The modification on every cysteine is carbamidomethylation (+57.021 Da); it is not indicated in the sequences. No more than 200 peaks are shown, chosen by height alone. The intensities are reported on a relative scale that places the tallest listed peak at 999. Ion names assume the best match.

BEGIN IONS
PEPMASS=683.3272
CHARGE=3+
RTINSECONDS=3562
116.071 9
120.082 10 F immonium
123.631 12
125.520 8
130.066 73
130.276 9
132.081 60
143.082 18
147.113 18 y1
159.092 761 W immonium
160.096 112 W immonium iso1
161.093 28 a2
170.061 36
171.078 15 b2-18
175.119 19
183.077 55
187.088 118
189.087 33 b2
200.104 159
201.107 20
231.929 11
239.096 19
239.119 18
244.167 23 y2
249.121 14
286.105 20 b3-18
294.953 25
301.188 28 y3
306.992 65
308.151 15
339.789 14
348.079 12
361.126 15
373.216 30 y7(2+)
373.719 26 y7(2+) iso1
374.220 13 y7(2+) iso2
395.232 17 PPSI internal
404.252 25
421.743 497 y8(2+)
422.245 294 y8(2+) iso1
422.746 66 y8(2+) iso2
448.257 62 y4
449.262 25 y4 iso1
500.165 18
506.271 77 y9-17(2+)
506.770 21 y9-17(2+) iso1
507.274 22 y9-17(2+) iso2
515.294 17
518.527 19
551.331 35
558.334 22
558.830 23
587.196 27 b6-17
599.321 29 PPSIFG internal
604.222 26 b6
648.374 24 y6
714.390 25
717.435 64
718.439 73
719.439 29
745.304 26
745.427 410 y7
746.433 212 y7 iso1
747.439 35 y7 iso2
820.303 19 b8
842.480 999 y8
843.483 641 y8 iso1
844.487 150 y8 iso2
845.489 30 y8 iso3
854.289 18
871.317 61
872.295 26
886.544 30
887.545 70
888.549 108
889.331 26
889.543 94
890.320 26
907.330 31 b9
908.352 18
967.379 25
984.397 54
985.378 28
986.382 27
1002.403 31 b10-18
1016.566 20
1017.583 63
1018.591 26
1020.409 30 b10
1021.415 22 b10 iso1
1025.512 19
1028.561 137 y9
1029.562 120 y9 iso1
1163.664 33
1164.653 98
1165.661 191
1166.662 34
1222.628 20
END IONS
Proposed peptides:
1) STDGNETDSIWPPSIFGPK (firm, 99%)
Modified residues: none
Theoretical neutral mass: 2046.9535 Da
Precursor mass error: +3.1 ppm
Bond coverage: 12 of 18
Source protein: Protein cordon-bleu (COBL, O75128)
Precursor neutral mass: 2046.960 Da
Residues the ladder does not order: S1-T2, D3-E6, T7-D8, S14-I15

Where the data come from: Sample origin: Homo sapiens. Fragmentation = HCD.